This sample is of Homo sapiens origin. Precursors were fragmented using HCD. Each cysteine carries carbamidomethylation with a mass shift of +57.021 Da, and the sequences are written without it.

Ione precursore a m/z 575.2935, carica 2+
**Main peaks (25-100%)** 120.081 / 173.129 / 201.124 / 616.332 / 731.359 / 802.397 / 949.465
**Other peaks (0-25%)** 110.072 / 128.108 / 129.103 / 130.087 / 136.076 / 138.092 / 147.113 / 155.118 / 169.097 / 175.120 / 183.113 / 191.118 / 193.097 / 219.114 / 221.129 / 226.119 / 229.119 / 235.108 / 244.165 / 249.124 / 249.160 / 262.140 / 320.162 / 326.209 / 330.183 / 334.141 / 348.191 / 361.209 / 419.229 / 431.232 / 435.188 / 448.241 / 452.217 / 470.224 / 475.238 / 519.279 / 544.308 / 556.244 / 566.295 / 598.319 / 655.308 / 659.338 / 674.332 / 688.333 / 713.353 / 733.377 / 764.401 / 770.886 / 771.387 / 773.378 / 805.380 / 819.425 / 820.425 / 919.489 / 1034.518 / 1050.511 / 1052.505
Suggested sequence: VTFADPASVDK
Certainty: 99%
Close rivals: none
Modified residues: none; Molecular formula: C51H80N12O18; Mass error: +1.0 ppm; Backbone bonds with an ion: 10 of 10; Protein match: RNA-binding protein Musashi homolog 2 (MSI2, Q96DH6); Residues: 67-77; Precursor neutral mass: 1148.572 Da; Order taken from the database: none
What each peak is:
immonium F 120.081
y1-H2O 129.103
y1-NH3 130.087
y1 147.113
internal-PA 169.097
a2 173.129
b2-H2O 183.113
internal-FA-CO 191.118
b2 201.124
internal-FA 219.114
internal-TF-CO 221.129
internal-TF 249.124
y2 262.140
internal-TFA 320.162
b3-H2O 330.183
internal-FAD 334.141
b3 348.191
y3 361.209
b4 419.229
internal-TFAD 435.188
y4 448.241
internal-PASVD 470.224
y9^2 475.238
y5 519.279
precursor-H2O^2 566.295
y6-H2O 598.319
y6 616.332
y7-H2O 713.353
y7 731.359
y8 802.397
y9 949.465
y10 1050.511